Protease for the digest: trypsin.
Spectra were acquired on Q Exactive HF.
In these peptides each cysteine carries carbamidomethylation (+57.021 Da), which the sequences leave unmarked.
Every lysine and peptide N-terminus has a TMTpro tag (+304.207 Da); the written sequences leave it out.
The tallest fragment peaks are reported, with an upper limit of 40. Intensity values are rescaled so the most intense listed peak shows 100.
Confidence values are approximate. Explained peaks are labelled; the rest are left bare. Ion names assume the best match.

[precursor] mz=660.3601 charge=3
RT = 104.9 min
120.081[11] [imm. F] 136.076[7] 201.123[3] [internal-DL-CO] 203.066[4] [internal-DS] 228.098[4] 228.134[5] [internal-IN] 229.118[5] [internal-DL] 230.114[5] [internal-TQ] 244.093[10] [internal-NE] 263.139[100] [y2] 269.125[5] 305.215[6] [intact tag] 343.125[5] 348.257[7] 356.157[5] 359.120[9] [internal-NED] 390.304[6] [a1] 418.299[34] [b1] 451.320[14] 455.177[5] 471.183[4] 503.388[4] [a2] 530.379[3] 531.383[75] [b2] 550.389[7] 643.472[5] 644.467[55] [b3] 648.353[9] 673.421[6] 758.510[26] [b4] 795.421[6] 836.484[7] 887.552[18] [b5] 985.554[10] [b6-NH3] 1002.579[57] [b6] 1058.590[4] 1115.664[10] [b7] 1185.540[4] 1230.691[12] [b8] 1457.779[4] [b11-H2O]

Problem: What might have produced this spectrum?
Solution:
  LIINEDLDSGTQIPF 0.99